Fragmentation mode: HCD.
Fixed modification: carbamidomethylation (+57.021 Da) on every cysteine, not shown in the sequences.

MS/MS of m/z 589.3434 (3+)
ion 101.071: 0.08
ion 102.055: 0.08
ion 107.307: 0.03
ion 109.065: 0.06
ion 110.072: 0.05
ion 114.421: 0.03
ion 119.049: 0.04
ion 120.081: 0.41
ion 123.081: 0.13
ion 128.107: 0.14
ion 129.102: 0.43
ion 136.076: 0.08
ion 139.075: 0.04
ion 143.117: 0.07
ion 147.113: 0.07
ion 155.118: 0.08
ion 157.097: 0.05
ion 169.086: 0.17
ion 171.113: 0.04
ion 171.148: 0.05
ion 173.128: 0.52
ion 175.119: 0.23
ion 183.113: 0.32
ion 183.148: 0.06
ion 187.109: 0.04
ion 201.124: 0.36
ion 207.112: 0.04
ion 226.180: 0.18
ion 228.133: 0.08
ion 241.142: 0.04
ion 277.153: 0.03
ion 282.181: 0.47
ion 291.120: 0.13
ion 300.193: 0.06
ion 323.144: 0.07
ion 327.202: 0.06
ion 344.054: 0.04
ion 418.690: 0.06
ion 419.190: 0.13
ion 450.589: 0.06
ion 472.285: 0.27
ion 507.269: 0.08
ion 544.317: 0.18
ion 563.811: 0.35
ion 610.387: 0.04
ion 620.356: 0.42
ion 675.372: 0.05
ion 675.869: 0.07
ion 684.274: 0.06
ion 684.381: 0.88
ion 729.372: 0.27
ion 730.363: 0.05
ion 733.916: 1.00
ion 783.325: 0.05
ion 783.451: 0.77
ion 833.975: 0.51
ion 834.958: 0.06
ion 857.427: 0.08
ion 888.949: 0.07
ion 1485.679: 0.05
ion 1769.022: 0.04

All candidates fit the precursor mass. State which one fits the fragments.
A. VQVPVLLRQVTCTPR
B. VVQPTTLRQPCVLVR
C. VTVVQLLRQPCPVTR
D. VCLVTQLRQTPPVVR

Option: C; peptide: VTVVQLLRQPCPVTR. Matched b and y ions: 4 for A, 3 for B, 13 for C and 2 for D.

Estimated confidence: 0.99
Ions assigned:
y12++: 733.916
y11++: 684.381
y13++: 783.451
a2: 173.128
y14++: 833.975
b3-H2O: 282.181
y10++: 620.356
b2: 201.124
y9++: 563.811
b2-H2O: 183.113
y6: 729.372
y4: 472.285
y1: 175.119
y8++: 507.269
Imm-Q: 101.071
y4-NH3++: 228.133
y7: 857.427
y11-NH3++: 675.869
b3: 300.193
int. VVQ: 327.202
y11-H2O++: 675.372